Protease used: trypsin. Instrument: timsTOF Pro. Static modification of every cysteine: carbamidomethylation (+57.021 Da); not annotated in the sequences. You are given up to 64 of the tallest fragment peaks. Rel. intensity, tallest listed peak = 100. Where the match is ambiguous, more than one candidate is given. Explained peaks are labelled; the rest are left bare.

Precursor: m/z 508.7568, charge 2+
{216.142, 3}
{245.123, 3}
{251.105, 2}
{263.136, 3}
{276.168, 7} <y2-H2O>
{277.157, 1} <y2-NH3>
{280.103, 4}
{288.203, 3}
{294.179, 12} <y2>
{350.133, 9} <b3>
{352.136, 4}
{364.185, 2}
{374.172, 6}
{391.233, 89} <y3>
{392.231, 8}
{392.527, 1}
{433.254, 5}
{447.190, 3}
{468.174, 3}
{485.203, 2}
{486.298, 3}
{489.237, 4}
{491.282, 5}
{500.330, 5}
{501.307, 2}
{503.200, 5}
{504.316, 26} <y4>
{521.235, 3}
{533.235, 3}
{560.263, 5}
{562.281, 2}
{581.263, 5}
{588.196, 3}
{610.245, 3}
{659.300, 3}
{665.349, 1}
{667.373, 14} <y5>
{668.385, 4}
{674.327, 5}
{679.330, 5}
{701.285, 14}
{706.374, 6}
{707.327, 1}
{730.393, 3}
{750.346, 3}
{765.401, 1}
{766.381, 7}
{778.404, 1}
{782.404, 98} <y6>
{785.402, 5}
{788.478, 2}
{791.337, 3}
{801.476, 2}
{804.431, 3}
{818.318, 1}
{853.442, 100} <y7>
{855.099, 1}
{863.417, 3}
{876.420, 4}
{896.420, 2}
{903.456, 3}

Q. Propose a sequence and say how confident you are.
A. YADYLPFK
ID confidence: confident

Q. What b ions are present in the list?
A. b3.